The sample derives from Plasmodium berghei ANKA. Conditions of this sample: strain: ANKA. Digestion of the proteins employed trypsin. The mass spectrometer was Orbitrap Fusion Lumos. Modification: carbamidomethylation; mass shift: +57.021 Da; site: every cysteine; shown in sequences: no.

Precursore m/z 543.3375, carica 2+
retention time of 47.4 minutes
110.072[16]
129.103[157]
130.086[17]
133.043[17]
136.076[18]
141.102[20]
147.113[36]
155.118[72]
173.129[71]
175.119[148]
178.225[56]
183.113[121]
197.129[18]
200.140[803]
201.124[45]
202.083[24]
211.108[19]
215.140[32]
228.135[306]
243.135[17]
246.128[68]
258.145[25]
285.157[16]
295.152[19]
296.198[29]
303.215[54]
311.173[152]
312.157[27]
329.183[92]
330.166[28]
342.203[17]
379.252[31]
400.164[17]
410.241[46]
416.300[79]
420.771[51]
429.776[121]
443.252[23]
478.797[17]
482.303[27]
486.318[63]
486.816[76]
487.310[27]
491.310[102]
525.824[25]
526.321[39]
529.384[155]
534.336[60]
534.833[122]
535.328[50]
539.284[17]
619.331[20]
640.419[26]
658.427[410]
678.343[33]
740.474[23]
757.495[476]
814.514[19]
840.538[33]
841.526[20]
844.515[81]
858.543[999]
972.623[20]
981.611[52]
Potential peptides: {"NLTVELIKR": "99%"}
Matched intensity: 79% | Bond coverage: 8 of 8 | Observed mass: 1084.660 Da | Order taken from the database: none
Explained peaks:
173.129	internal TV-28
175.119	y1
183.113	internal TV-18
197.129	internal LT-18
200.140	a2
201.124	internal TV
211.108	b2-17
215.140	internal LT
228.135	b2
243.135	internal EL
303.215	y2
311.173	b3-18
312.157	b3-17
329.183	b3
330.166	internal TVE
342.203	internal VEL
379.252	y6(2+)
410.241	b4-18
416.300	y3
420.771	y7-18(2+)
429.776	y7(2+)
443.252	internal LTVE
486.318	y8(2+)
486.816	y8(2+) 13C
529.384	y4
534.336	prec-18(2+)
539.284	b5-18
640.419	y5-18
658.427	y5
740.474	y6-17
757.495	y6
840.538	y7-18
858.543	y7